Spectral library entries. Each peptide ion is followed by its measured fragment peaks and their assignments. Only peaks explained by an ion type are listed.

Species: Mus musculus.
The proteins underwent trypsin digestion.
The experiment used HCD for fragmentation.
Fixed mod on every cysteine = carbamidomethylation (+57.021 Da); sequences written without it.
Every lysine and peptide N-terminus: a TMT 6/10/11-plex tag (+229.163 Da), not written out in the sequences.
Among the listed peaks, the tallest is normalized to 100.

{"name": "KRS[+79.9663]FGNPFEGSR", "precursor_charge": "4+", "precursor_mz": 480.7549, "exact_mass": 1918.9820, "mz": [102.056, 112.088, 120.081, 158.093, 175.120, 230.171, 245.126, 248.515, 301.163, 302.147, 304.181, 319.174, 346.673, 372.269, 406.780, 410.226, 430.206, 431.189, 448.217, 565.847, 595.285, 614.835, 692.339], "intensity": [7, 20, 34, 45, 56, 22, 6, 24, 6, 6, 30, 79, 8, 9, 8, 64, 21, 11, 100, 55, 63, 10, 51], "assignment": ["immonium E", "immonium R-NH3", "immonium F", "y1-NH3", "y1", "intact tag", "y2-NH3", "b2+++", "y3-H2O", "y3-NH3", "b3+++", "y3", "y6++", "b2++", "b3-H3PO4++", "b6+++", "y4-H2O", "y4-NH3", "y4", "b6-H3PO4++", "y5", "b6++", "y6"]}
Confidence: 99%